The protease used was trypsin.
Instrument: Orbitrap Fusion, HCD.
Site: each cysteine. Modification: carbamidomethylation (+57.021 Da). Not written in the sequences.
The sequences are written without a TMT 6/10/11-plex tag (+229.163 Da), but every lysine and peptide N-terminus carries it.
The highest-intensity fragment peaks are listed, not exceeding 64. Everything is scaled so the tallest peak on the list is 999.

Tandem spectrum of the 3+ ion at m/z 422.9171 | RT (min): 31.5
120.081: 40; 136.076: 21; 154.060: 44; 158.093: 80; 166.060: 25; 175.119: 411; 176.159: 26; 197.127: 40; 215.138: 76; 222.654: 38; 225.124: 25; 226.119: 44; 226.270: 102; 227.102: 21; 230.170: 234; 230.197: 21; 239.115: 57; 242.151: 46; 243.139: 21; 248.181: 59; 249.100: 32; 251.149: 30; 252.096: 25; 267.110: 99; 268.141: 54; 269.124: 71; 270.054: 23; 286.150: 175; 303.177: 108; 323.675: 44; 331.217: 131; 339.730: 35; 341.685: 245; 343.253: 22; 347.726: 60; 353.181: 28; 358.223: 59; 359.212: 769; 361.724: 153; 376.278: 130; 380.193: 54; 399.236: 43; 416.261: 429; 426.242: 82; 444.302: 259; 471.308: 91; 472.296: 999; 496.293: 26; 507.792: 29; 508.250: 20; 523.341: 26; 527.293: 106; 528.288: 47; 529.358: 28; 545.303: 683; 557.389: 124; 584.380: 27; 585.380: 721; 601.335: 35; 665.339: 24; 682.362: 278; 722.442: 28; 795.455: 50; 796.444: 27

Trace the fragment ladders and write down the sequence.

The precursor has m/z 422.9171 and charge 3+, which gives a neutral mass of 1265.729 Da.

With water plus a proton (19.018) as the starting point, the y ladder from the C-terminus reads:
y1 175.119: +156.101 = R
y2 303.177: +128.058 = Q
y3 416.261: +113.084 = L/I
y4 545.303: +129.042 = E
y5 682.362: +137.059 = H
From the final y ion to the whole peptide (MH+): 584.37 = residues not identified by this step

Beginning at a proton (1.007), read the b ions from the N-terminus:
b1 359.212: +358.205 = E with the terminal +229.16
b2 472.296: +113.084 = L/I
b3 585.380: +113.084 = L/I
b4 722.442: +137.062 = H

Record: peptide EILHEIQR, matched; mass 1265.729 Da, calculated. The ladders do not distinguish L from I.

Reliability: near certain, 99%
Peak annotations:
ion	m/z
y1-NH3+	158.093
y1+	175.119
cleaved tag	230.170
internal-HE-CO	239.115
internal-IQ	242.151
internal-HE-H2O	249.100
internal-LH	251.149
internal-HE	267.110
y2-NH3+	286.150
y2+	303.177
a1+	331.217
y5++	341.685
b1+	359.212
b4++	361.724
internal-LHE	380.193
y3-NH3+	399.236
y3+	416.261
b5++	426.242
a2+	444.302
b2+	472.296
internal-HEIQ	508.250
y4-H2O+	527.293
y4+	545.303
a3+	557.389
b3+	585.380
y5-NH3+	665.339
y5+	682.362
b4+	722.442